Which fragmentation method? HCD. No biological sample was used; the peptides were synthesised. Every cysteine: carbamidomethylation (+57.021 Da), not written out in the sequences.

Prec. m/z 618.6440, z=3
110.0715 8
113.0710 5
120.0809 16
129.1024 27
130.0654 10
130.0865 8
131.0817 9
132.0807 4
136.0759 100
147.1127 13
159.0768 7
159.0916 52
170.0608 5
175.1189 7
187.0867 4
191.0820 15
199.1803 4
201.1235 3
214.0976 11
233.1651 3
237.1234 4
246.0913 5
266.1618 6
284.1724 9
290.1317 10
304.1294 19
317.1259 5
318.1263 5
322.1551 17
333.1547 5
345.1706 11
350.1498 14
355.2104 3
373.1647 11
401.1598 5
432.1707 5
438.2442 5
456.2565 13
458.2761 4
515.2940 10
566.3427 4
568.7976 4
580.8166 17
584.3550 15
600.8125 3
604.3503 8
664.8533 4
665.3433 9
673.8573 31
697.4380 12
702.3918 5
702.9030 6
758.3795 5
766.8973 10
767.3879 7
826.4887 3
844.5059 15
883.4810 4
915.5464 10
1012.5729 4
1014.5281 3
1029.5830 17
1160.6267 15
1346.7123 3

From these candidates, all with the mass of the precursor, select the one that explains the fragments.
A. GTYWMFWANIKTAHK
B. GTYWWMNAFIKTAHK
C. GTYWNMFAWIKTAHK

GTYWWMNAFIKTAHK, listed as B. For the b and y ions, the match counts are 10 for A, 17 for B and 10 for C.

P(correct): 0.99
Fragment annotation:
110.0715,H immonium
120.0809,F immonium
129.1024,y1-H2O
130.0865,y1-NH3
131.0817,a2
136.0759,Y immonium
147.1127,y1
159.0768,b2
159.0916,W immonium
246.0913,internal MN
266.1618,y2-H2O
284.1724,y2
290.1317,internal WM-CO
304.1294,b3-H2O
317.1259,internal MNA
318.1263,internal WM
322.1551,internal YW-CO
333.1547,internal NAF
345.1706,internal WW-CO
350.1498,internal YW
355.2104,y3
373.1647,internal WW
432.1707,internal WMN
438.2442,y4-H2O
456.2565,y4
458.2761,y8²⁺
515.2940,y9²⁺
566.3427,y5-H2O
580.8166,y10²⁺
584.3550,y5
664.8533,y11-H2O²⁺
665.3433,y11-NH3²⁺
673.8573,y11²⁺
697.4380,y6
758.3795,y12-NH3²⁺
766.8973,y12²⁺
826.4887,y7-H2O
844.5059,y7
915.5464,y8
1029.5830,y9
1160.6267,y10
1346.7123,y11